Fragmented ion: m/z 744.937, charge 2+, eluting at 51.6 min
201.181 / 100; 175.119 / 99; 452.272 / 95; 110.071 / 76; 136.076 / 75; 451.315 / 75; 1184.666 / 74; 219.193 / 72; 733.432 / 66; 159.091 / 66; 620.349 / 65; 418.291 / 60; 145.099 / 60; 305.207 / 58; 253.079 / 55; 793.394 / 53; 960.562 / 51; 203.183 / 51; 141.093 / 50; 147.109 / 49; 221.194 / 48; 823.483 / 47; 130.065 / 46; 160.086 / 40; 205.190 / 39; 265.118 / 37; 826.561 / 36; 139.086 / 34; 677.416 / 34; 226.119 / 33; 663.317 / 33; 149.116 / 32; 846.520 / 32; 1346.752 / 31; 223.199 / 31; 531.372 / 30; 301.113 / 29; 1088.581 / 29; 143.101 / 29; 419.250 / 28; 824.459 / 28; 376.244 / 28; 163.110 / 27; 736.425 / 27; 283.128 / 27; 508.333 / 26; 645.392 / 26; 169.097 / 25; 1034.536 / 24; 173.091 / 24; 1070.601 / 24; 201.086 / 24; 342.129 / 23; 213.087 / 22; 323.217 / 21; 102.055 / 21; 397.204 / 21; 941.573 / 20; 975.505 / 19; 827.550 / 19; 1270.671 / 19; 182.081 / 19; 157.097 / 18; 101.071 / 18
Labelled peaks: 175.12 is y1 +R; 826.56 is y7; 941.57 is y8 +D; 1070.60 is y9 +E; 419.25 is b1 +(+304.21)-N; 663.32 is b3 +ED; 975.51 is b6 +VVN; 1088.58 is b7 +L; 1184.67 is b8-NH3; 736.43 is precursor-NH3++; 102.06 is imm(E)
Peptide matches: {"(+304.21)-NEDVVNLLLR": "99%"}
Modified residues: an iTRAQ 8-plex tag on the N-terminus
Chemical formula: C58[13C]7H113N18[15N]O20
Explained intensity: 16%
Cleavages seen: 6 of 9
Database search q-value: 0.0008
Taxon: Penaeus vannamei
Precursor neutral mass: 1487.859 Da
Specificity: one end was not made by the enzyme
Residues the ladder does not order: V4-N6

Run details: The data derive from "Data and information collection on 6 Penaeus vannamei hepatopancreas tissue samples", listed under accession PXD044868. The sample was sourced from Penaeus vannamei. The sample: material: hepatopancreas; treatment: white spot syndrome virus infection; time: 12 h post infection. The proteins had been digested by trypsin. Mass spectrometer: Q Exactive HF.